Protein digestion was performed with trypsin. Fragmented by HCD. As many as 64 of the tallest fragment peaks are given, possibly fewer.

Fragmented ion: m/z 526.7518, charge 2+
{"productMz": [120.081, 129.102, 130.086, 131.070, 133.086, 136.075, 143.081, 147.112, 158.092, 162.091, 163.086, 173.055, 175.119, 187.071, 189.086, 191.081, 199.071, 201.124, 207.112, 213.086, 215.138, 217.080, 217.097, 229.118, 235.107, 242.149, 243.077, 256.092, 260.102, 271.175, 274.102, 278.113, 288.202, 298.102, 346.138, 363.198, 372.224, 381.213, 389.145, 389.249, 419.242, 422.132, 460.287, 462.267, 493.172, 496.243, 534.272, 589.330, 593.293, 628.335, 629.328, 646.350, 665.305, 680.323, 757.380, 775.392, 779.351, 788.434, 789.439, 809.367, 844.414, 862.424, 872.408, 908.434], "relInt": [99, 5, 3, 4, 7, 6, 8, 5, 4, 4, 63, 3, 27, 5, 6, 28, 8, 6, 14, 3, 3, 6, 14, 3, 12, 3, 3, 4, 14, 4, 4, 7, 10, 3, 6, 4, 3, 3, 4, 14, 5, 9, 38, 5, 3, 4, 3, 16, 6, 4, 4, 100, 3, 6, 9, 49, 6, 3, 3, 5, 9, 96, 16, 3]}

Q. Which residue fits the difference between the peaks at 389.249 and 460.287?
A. Peak-to-peak difference 71.038; matches alanine (A), residue mass 71.037.

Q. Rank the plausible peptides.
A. [Carbamyl]-FSEGEATLR - 0.99

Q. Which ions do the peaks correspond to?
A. 646.35: y6, 120.08: F immonium, 862.42: y8, 163.09: a1, 775.39: y7, 460.29: y4, 191.08: b1, 175.12: y1, 589.33: y5, 389.25: y3, 260.10: b2-H2O, 288.20: y2, 757.38: y7-H2O, 844.41: y8-H2O, 199.07: internal-SE-H2O, 278.11: b2, 217.08: internal-SE, 189.09: internal-SE-CO, 187.07: internal-EG, 158.09: y1-NH3, 271.18: y2-NH3, 274.10: internal-SEG, 389.15: b3-H2O, 628.34: y6-H2O, 256.09: internal-SEG-H2O, 629.33: y6-NH3, 372.22: y3-NH3, 215.14: internal-TL

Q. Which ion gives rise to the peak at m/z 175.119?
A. The peak at m/z 175.119 is assigned to y1, which represents the last residue (R), charge 1+.